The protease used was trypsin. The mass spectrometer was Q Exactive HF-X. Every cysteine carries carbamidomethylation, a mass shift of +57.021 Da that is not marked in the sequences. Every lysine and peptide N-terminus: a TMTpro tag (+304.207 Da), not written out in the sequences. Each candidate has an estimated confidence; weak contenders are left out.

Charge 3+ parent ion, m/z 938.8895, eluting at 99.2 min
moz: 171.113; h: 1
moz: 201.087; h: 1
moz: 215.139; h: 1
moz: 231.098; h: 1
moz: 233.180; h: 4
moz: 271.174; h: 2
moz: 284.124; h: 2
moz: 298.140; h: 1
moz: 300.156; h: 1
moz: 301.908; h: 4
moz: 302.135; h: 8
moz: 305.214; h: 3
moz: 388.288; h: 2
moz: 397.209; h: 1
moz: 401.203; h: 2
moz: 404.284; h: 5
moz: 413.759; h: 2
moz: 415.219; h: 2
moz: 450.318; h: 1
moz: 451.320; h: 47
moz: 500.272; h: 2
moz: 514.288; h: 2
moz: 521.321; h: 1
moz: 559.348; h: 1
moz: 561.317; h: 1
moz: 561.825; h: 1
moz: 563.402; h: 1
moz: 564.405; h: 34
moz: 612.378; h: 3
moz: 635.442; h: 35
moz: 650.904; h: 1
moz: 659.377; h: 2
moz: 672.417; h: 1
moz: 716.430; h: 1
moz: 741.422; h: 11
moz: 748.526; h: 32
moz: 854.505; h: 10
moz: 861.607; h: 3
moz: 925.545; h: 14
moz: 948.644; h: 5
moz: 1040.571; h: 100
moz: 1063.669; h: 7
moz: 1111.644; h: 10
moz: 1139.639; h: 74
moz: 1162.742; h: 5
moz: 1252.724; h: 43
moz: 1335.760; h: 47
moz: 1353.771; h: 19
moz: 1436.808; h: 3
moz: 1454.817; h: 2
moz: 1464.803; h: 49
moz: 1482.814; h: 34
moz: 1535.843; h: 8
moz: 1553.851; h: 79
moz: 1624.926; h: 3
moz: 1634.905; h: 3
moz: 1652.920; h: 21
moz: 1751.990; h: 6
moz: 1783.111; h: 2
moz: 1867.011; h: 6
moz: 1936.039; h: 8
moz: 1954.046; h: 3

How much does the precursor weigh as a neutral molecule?
2813.647 Da [(m/z − 1.00728) × 3].

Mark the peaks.
451.320 (y1) | 564.405 (y2) | 635.442 (y3) | 748.526 (y4) | 861.607 (y5) | 948.644 (y6) | 1063.669 (y7) | 1162.742 (y8) | 404.284 (b1) | 271.174 (b2++) | 612.378 (b3) | 741.422 (b4) | 854.505 (b5) | 925.545 (b6) | 1040.571 (b7) | 1139.639 (b8) | 1252.724 (b9) | 1353.771 (b10) | 1482.814 (b11) | 1553.851 (b12) | 1652.920 (b13) | 1751.990 (b14) | 1867.011 (b15) | 1954.046 (b16) | 561.317 (b8-H2O++) | 1335.760 (b10-H2O) | 1464.803 (b11-H2O) | 1535.843 (b12-H2O) | 1634.905 (b13-H2O) | 1936.039 (b16-H2O) | 1111.644 (a8) | 1454.817 (a11) | 1624.926 (a13) | 171.113 (int. AV) | 201.087 (int. AE) | 215.139 (int. LT) | 231.098 (int. TE) | 284.124 (int. TEA-H2O) | 300.156 (int. LAD) | 302.135 (int. TEA) | 401.203 (int. TEAV) | 415.219 (int. LTEA) | 305.214 (intact tag)

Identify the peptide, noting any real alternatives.
* VHAELADVLTEAVVDSILAIK (prob. 0.99)

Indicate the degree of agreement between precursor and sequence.
The error is +2.4 ppm relative to the theoretical m/z of 938.8873.

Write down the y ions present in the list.
y1, y2, y3, y4, y5, y6, y7 and y8.

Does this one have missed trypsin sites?
Missed cleavages: none.

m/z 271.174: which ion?
Peak at m/z 271.174, assigned b2++: the first 2 residues (VH), charge 2+.